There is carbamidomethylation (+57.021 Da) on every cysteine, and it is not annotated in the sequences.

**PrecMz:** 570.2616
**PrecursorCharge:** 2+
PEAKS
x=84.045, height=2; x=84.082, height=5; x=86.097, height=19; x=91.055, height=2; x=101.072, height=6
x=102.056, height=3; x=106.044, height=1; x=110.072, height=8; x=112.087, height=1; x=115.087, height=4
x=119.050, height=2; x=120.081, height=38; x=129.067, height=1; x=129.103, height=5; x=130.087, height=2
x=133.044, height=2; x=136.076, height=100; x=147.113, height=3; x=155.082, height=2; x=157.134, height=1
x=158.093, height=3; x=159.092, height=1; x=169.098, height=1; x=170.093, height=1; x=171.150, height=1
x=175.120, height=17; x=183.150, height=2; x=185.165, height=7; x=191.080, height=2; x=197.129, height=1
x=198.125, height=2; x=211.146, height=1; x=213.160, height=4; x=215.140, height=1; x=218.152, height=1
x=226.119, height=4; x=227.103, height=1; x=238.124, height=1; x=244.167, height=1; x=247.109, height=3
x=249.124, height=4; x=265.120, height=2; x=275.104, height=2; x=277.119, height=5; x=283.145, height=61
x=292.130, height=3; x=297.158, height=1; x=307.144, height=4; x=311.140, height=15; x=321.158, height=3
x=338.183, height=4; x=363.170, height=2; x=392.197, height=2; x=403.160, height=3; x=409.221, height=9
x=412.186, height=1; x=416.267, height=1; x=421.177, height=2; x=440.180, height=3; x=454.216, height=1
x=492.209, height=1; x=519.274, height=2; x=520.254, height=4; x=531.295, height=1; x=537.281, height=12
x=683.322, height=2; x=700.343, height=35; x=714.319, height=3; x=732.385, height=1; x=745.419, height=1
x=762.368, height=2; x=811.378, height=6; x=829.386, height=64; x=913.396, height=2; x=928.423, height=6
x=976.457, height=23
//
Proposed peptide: YFEYQAYR, probability 0.99
Molecular formula: C55H70N12O15
Theoretical neutral mass: 1138.5084 Da
Mass error: +0.3 ppm
Share of listed intensity explained: 78%
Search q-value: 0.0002
From protein: Inosamine-phosphate amidinotransferase 1 (strB1, A0ABY3ZDF8)
Protein positions: 132-139
Protein's organism: Streptomyces rimosus
Measured neutral mass: 1138.509 Da
Peak identities:
84.045,imm E-H2O
101.072,imm Q
102.056,imm E
112.087,imm R-NH3
120.081,imm F
136.076,imm Y
158.093,y1-NH3
175.120,y1
249.124,internal-FE-CO
277.119,internal-FE
283.145,a2
292.130,internal-YQ
311.140,b2
321.158,y2-NH3
338.183,y2
363.170,internal-YQA
392.197,y3-NH3
403.160,internal-EYQ-H2O
409.221,y3
412.186,a3
421.177,internal-EYQ
440.180,b3
492.209,internal-EYQA
520.254,y4-NH3
537.281,y4
683.322,y5-NH3
700.343,y5
811.378,y6-H2O
829.386,y6
976.457,y7

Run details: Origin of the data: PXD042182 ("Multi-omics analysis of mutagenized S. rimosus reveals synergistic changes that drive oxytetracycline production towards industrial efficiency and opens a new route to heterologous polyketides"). Material from Streptomyces rimosus subsp. rimosus was analysed. The sample: material: cells. Protease used: trypsin. Instrument used: Q Exactive HF. The peak lists were processed by MaxQuant, which moves fragments of known charge to their 1+ m/z.